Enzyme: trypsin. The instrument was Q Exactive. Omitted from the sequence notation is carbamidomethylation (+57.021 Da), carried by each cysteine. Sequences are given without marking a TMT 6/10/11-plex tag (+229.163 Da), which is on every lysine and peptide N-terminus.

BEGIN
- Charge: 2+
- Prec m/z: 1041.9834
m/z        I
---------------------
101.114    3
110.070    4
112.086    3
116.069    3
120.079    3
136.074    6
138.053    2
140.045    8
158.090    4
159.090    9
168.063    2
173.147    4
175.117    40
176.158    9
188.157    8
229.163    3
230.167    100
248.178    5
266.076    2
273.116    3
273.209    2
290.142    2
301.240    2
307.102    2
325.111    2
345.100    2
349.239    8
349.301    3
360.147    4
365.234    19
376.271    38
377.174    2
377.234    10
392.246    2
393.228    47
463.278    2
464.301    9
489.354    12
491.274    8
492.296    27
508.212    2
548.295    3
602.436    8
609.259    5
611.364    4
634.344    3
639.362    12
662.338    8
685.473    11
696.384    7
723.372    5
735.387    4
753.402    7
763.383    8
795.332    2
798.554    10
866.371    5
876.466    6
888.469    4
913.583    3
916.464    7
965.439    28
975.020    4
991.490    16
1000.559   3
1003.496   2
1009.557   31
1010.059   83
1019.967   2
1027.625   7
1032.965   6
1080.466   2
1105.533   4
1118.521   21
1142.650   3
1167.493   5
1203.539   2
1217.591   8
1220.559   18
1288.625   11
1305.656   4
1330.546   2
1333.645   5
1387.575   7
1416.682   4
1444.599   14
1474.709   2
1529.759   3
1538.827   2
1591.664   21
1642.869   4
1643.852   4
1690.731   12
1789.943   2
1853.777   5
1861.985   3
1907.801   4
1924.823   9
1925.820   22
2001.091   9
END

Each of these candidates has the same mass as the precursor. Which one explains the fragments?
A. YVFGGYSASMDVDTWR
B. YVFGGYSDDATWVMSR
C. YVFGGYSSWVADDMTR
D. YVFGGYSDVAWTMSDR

Pick D, YVFGGYSDVAWTMSDR. Totals of matched b and y ions: 14 for A, 16 for B, 14 for C and 25 for D.

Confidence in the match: 0.99
Fragment matches: 175.117 is y1, 290.142 is y2, 377.174 is y3, 508.212 is y4, 609.259 is y5, 795.332 is y6, 866.371 is y7, 965.439 is y8, 1080.466 is y9, 1167.493 is y10, 1330.546 is y11, 1387.575 is y12, 1444.599 is y13, 1591.664 is y14, 1690.731 is y15, 393.228 is b1, 492.296 is b2, 639.362 is b3, 696.384 is b4, 753.402 is b5, 916.464 is b6, 1003.496 is b7, 1118.521 is b8, 1217.591 is b9, 1288.625 is b10, 1474.709 is b11, 158.090 is y1-NH3, 273.116 is y2-NH3, 360.147 is y3-NH3, 735.387 is b5-H2O, 365.234 is a1, 464.301 is a2, 611.364 is a3, 888.469 is a6, 112.086 is imm(R-NH3), 120.079 is imm(F), 136.074 is imm(Y), 159.090 is imm(W), 230.167 is tag ion